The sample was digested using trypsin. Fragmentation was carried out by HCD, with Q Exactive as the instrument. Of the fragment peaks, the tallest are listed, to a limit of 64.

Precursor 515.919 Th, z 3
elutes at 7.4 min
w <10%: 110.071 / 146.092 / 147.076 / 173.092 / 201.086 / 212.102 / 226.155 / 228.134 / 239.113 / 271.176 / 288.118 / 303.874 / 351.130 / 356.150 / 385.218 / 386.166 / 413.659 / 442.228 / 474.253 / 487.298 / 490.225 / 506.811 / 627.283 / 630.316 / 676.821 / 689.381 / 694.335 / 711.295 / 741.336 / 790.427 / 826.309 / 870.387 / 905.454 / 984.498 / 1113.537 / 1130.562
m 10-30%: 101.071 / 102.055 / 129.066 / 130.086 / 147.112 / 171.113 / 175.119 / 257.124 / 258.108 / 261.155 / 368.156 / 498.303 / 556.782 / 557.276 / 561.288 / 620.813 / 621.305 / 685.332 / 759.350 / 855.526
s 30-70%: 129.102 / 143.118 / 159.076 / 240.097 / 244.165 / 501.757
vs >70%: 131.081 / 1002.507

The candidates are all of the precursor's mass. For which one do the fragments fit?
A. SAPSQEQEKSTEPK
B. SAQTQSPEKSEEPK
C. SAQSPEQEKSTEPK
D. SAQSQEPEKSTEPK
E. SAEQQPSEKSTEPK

E (SAEQQPSEKSTEPK).

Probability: 99%
Marked peaks:
- 101.071: imm. Q
- 102.055: imm. E
- 129.102: y1-H2O
- 130.086: y1-NH3
- 131.081: a2
- 147.112: y1
- 159.076: b2
- 173.092: int AE-CO
- 201.086: int AE
- 226.155: y2-H2O
- 240.097: int EQ-H2O
- 244.165: y2
- 257.124: int QQ
- 258.108: int EQ
- 288.118: b3
- 368.156: int EQQ-H2O
- 386.166: int EQQ
- 442.228: int PSEK
- 474.253: y4
- 501.757: y9²⁺
- 556.782: y10-H2O²⁺
- 557.276: y10-NH3²⁺
- 561.288: y5
- 620.813: y11-H2O²⁺
- 621.305: y11-NH3²⁺
- 685.332: y12-H2O²⁺
- 689.381: y6
- 694.335: y12²⁺
- 711.295: b7-NH3
- 905.454: y8
- 984.498: y9-H2O
- 1002.507: y9
- 1113.537: y10-NH3
- 1130.562: y10